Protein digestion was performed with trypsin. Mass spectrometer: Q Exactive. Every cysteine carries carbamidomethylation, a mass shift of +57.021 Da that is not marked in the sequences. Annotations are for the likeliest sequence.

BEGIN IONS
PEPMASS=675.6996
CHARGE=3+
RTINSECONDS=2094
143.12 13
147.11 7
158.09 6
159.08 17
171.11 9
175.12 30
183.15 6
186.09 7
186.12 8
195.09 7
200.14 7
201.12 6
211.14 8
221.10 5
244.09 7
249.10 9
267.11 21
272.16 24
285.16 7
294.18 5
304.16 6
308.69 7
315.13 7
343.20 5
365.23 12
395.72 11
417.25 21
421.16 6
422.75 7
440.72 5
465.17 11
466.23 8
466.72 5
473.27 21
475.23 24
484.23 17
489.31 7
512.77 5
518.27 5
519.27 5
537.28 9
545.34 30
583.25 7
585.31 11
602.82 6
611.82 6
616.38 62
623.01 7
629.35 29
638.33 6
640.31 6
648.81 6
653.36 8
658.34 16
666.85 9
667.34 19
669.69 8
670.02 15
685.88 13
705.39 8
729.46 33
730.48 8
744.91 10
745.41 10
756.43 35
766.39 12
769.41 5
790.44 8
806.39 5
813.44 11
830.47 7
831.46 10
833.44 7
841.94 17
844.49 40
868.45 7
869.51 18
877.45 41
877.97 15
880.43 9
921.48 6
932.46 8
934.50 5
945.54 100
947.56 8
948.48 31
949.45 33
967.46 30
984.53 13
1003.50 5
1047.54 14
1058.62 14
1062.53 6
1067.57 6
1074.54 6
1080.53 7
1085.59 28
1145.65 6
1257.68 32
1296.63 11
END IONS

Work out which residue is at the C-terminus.
Arginine, R.

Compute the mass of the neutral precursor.
Take the m/z, subtract 1.00728, multiply what remains by 3, and you get 2024.077 Da.

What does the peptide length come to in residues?
It has 19 residues.

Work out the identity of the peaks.
945.54 -> y8, 616.38 -> y5, 844.49 -> y7, 729.46 -> y6, 949.45 -> b10-H2O, 967.46 -> b10, 545.34 -> y4, 175.12 -> y1, 475.23 -> b10-H2O^2, 272.16 -> b3, 417.25 -> y3, 473.27 -> y8^2, 841.94 -> y15^2, 484.23 -> b10^2, 159.08 -> b2, 670.02 -> parent-NH3^3, 1058.62 -> y9, 143.12 -> internal GL-CO, 766.39 -> b8, 365.23 -> y6^2, 1296.63 -> b13, 813.44 -> y14^2, 585.31 -> y16^3, 745.41 -> y13^2+i, 744.91 -> y13^2, 171.11 -> internal GL, 880.43 -> b9, 537.28 -> b6, 669.69 -> parent-H2O^3, 195.09 -> internal GH, 422.75 -> y7^2, 200.14 -> internal AK, 868.45 -> y16-H2O^2, 308.69 -> y5^2, 623.01 -> y17^3, 833.44 -> y15-NH3^2, 648.81 -> b13^2, 638.33 -> b7, 158.09 -> y1-NH3, 201.12 -> internal SI, 1145.65 -> y10, 640.31 -> b13-NH3^2, 1062.53 -> b11-H2O, 304.16 -> y2, 343.20 -> b4, 440.72 -> b9^2, 519.27 -> b6-H2O

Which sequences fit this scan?
TGLAGHTQNSITDIAKLER
Posterior probability: 99%
Other possibilities: -